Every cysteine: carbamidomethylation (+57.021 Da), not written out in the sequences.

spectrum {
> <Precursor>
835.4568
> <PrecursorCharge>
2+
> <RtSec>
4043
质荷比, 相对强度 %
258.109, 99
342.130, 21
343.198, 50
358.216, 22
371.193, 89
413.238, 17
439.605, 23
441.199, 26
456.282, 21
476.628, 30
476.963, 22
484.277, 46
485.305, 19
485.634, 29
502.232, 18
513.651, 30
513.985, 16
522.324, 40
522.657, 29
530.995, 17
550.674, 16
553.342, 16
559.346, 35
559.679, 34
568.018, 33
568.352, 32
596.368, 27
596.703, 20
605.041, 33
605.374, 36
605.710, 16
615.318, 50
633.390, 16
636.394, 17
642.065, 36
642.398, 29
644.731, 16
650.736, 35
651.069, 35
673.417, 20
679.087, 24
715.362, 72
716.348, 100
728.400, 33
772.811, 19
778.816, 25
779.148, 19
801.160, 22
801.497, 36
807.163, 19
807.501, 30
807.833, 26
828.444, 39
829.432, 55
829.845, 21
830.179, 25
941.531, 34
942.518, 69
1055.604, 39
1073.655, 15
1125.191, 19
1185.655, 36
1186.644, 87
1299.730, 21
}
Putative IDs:
1. AADLIMILLPDEVQ[Deamidated]K | 0.90
Modifications: deamidation on Q14
Elemental formula: C75H128N16O24S
Theoretical neutral mass: 1668.9008 Da
Explained intensity: 40%
Backbone bonds with an ion: 7 of 14
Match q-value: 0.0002
Protein: Ketol-acid reductoisomerase (NADP(+)) (ilvC, P29107)
Location: 73-87
Protein's organism: Synechocystis sp.
Peak identities:
  716.35 y6
  829.43 y7
  942.52 y8
  1055.60 y9
  1186.64 y10
  1299.73 y11
  258.11 b3
  371.19 b4
  484.28 b5
  615.32 b6
  728.40 b7
  343.20 a4
  456.28 a5
  342.13 int. PDE
  358.22 int. LIM
  413.24 int. ADLI
  441.20 int. PDEV

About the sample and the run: Sample species: Synechocystis sp. PCC 6803 substr. GT-I. The sample: strain: PCC 6803 substrain GT-I; material: cells; medium: BG-11; setting: turbidostat photobioreactor, artificial day-night light regime, 7% CO2. The protein sample was treated with trypsin for digestion. Instrument and fragmentation method: Q Exactive HF, HCD.